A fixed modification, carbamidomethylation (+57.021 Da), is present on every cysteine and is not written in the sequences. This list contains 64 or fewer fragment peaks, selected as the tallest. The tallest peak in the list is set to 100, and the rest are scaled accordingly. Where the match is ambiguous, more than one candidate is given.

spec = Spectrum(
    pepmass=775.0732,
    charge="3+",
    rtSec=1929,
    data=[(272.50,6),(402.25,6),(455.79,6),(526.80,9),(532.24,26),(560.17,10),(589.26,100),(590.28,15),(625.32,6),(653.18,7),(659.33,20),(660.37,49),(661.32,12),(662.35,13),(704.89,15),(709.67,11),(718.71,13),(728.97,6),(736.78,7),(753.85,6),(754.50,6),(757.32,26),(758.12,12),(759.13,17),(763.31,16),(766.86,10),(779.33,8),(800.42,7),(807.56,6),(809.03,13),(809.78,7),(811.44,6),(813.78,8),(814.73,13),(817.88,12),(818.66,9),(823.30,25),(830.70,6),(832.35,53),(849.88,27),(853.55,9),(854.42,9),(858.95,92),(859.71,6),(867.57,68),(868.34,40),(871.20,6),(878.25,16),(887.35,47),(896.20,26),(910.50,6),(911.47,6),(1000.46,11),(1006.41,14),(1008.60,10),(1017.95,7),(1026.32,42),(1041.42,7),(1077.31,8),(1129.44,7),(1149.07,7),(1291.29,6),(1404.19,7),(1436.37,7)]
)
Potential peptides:
- VKGSSTVVYDGTEINLAGPYPR	good
Calculated mass: 2322.1856 Da; Bonds covered: 9 of 21; From protein: Lysine--tRNA ligase (lysS, A0A2T5IPC8); Organism: Trichococcus patagoniensis
Fragment ions: 532.24 [y4]; 589.26 [y5]; 660.37 [y6]; 887.35 [y8]; 1000.46 [y9]; 1129.44 [y10]; 560.17 [b6]; 659.33 [b7]; 662.35 [b13^2]; 718.71 [b14^2]; 832.35 [b16^2]; 867.57 [b17^2]; 1026.32 [b20^2]; 766.86 [b15-H2O^2]; 823.30 [b16-H2O^2]; 858.95 [b17-H2O^2]; 590.28 [y5 iso1]; 661.32 [y6 iso1]

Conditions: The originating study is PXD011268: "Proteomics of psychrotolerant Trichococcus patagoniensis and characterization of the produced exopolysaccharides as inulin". Organism of origin: Trichococcus patagoniensis. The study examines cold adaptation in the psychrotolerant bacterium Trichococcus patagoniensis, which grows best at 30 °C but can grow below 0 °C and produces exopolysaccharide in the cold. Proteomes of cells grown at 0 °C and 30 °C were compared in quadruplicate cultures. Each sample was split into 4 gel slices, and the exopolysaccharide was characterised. Cells lysed by French press; 40 µg protein run briefly on SDS gel, Coomassie stained, reduced and carbamidomethylated, cut into 4 slices, in-gel trypsin digestion; nanoLC–LTQ-Orbitrap XL MS/MS. Protein cleavage by trypsin. Which fragmentation method? CID. Low-resolution MS/MS; allow 0.5 m/z on fragment masses.